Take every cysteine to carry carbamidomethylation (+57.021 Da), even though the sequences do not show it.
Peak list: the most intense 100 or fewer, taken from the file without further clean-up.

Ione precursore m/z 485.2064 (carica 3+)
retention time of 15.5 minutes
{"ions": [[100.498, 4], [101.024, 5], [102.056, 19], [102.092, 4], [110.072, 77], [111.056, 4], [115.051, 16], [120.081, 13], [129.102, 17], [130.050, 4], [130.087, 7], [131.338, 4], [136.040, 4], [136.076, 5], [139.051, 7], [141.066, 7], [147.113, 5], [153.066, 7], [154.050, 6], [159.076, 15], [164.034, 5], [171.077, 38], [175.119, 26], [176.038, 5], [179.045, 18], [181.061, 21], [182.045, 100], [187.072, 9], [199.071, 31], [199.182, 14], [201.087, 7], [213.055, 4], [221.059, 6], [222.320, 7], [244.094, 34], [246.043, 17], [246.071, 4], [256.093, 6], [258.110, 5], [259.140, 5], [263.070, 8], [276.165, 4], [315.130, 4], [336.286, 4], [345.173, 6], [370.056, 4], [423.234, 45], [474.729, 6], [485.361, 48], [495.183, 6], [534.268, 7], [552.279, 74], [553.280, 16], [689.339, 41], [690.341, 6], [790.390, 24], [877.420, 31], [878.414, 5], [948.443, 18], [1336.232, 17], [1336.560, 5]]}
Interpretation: DM(+15.99)GGEASTHEFTR
Chance of being right: 99%
Modified residues: oxidation on M2; Formula: C58H88N18O24S; Monoisotopic mass: 1452.5940 Da; Share of listed intensity explained: 57%; Protein match: Isocitrate dehydrogenase [NAD] subunit 1, mitochondrial (SMACR_01458, A0A8S8ZN47); Order not fixed by the main ion series: D1-M2, G3-E5
Assignments: 175.119: y1 | 276.165: y2 | 423.234: y3 | 552.279: y4 | 689.339: y5 | 345.173: y5++ | 790.390: y6 | 877.420: y7 | 948.443: y8 | 474.729: y8++ | 263.070: b2 | 259.140: y2-NH3 | 534.268: y4-H2O | 199.071: b2-CH4SO | 256.093: b3-CH4SO | 115.051: int GG | 141.066: int AS-H2O | 159.076: int AS | 187.072: int GE | 201.087: int EA | 244.094: int GGE | 258.110: int GEA | 315.130: int GGEA | 102.056: imm(E) | 110.072: imm(H) | 120.081: imm(F) | 553.280: y4 isotope | 690.341: y5 isotope

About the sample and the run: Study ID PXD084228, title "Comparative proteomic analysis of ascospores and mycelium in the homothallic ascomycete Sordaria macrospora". The sample under study is from Sordaria macrospora. The sample: genotype: wild type; medium: SWG medium. The digestion used trypsin. Run on Q Exactive HF, fragmented with HCD.